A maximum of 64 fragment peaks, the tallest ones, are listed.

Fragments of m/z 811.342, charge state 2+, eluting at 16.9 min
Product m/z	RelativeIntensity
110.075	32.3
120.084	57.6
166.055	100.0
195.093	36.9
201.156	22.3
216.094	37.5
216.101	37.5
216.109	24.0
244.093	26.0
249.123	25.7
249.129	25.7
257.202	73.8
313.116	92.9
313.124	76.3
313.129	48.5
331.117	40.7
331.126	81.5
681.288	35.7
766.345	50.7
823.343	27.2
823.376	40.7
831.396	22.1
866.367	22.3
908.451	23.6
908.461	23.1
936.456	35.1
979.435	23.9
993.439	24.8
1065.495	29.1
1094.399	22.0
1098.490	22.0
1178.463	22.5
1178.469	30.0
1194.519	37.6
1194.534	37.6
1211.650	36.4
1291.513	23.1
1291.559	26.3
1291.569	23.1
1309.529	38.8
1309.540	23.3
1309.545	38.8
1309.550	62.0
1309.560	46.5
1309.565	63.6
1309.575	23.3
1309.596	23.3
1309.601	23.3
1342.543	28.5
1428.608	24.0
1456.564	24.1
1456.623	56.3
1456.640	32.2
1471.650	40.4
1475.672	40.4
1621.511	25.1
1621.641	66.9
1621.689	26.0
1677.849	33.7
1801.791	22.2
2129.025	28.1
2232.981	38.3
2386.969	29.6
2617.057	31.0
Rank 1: SQDLGQHGLEEDFM(+15.99) [almost certain]
Modified residues: oxidation on M14 | Monoisotopic mass: 1620.6726 Da | Explained intensity: 34% | Cleavages seen: 10 of 13 | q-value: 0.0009 | Observed mass: 1620.669 Da | Order taken from the database: S1-Q2, G5-H7
Peaks accounted for:
m/z 166.055: y1 +M(+15.99)
m/z 313.124: y2 +F
m/z 1178.469: y10
m/z 1291.559: y11 +L
m/z 216.101: b2 +SQ
m/z 331.126: b3 +D
m/z 766.345: b7
m/z 823.376: b8 +G
m/z 936.456: b9 +L
m/z 1065.495: b10 +E
m/z 1194.534: b11 +E
m/z 1309.565: b12 +D
m/z 1456.640: b13 +F
m/z 249.123: y2-64
m/z 313.116: b3-18
m/z 908.461: a9
m/z 1621.689: precursor

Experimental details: The sample analysed here came from Homo sapiens. The sample: run type: fraction series; strain: IHW09084; material: HLA-homozygous B lymphoblastoid cells; medium: RPMI with 15% fetal bovine serum and sodium pyruvate; extract: HLA-DQ-bound peptides (SPVL3 antibody affinity eluate); fraction: RP-HPLC fraction 23. Measurement was carried out with no protease digestion. Data acquired on TripleTOF 5600.